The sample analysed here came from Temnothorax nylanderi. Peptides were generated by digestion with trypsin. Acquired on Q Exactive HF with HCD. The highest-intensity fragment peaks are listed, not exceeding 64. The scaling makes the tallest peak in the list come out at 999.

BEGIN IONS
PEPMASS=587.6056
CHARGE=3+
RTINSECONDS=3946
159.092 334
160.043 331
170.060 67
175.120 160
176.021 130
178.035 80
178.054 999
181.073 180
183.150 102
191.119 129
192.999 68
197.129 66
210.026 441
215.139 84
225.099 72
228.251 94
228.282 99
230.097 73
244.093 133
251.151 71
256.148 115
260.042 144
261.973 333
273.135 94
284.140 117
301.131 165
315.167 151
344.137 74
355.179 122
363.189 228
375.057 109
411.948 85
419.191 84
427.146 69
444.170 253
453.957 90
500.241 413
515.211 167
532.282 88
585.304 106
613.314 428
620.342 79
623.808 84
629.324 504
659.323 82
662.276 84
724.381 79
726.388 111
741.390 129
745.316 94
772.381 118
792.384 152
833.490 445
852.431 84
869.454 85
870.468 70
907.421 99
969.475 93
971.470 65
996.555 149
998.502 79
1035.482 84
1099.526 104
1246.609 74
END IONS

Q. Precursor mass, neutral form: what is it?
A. 1759.795 Da, calculated as (m/z − 1.00728) × 3.

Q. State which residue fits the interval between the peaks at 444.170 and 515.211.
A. The gap is 71.041, which matches alanine (A), residue mass 71.037.

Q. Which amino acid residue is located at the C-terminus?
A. K = lysine.

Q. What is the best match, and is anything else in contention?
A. C(cam)PWAFTEQQLHSEK
P(correct): 99%
Also possible: none

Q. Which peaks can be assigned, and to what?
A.
imm. W	159.092
a2	230.097
PWA internal	355.179
y3	363.189
b3	444.170
y4	500.241
b4	515.211
y10^2	623.808
y11^2	659.323
b5	662.276
y6	741.390
b6-18	745.316
y13-17^2	792.384
y7-17	852.431
y7	869.454
y8	998.502
y9	1099.526
y10	1246.609

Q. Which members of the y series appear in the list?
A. y3, y4, y6, y7, y8, y9, y10 and y11.

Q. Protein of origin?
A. Carboxylic ester hydrolase (LOC112464691, A0A6J1QY14, Temnothorax curvispinosus), residues 220 to 233 (not unique: other genes encoding it, 1).

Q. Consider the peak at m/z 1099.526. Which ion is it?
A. The ion observed at m/z 1099.526 is y9. It represents the last 9 residues (TEQQLHSEK), charge 1+.

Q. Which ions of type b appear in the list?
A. b3, b4 and b5.